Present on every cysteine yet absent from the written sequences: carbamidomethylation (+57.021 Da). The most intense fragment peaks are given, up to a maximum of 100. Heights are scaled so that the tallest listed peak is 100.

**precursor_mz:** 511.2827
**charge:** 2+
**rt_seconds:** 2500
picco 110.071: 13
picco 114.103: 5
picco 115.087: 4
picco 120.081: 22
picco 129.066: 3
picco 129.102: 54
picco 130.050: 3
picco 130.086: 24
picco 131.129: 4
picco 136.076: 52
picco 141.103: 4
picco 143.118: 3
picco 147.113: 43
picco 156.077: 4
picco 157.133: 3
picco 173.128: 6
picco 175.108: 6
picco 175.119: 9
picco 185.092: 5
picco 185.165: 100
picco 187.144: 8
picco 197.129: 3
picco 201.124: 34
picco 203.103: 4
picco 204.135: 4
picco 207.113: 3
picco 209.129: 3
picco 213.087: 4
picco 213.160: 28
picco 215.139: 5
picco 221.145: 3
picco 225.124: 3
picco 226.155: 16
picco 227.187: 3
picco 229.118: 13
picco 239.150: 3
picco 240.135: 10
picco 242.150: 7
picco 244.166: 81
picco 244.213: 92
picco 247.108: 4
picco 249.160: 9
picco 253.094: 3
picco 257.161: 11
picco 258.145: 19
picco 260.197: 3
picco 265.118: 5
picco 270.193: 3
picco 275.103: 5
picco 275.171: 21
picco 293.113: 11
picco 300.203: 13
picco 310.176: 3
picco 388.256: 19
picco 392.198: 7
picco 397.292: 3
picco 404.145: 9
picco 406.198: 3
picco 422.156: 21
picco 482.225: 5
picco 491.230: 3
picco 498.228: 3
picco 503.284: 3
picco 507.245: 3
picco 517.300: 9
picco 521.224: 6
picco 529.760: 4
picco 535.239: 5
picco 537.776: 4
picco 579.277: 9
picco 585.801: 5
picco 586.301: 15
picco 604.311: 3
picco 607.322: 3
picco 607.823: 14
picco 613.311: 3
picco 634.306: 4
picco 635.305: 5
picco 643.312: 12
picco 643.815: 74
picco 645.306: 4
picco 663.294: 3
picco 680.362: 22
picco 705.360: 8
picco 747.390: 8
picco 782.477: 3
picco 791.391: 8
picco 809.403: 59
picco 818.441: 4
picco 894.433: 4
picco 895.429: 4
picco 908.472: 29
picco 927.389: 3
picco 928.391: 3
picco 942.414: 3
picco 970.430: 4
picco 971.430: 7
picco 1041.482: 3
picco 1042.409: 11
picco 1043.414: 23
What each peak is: 147.113: y1 +K, 275.171: y2 +Q, 388.256: y3 +I, 517.300: y4 +E, 680.362: y5 +Y, 809.403: y6 +E, 908.472: y7 +V, 213.160: b2 +IV, 634.306: b5 +EYE, 747.390: b6 +I, 129.102: y1-H2O, 130.086: y1-NH3, 257.161: y2-H2O, 258.145: y2-NH3, 791.391: y6-H2O, 185.165: a2, 404.145: EYE-H2O internal, 406.198: YEI internal, 422.156: EYE internal, 521.224: VEYE internal, 535.239: EYEI internal, 136.076: Imm-Y
Sequence: IVEYEIQK, 99%
Molecular formula: C47H76N10O15; Precursor mass error: +1.6 ppm; Share of listed intensity explained: 44%; Bond coverage: 7 of 7; Protein match: Chorein, putative (EHI_067970, C4LTZ3); Residues: 117-124; Protein's organism: Entamoeba histolytica; Order not fixed by the main ion series: none

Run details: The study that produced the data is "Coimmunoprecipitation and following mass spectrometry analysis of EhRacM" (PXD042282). Sample origin: Entamoeba histolytica HM-1:IMSS. Sample details: strain: HM-1:IMSS; material: trophozoites; genotype: HA-EhRacM overexpression; treatment: DSP crosslinking; medium: BIS medium; extract: anti-HA co-immunoprecipitation eluate. Cleaved with trypsin. MS instrument: Orbitrap Fusion Lumos.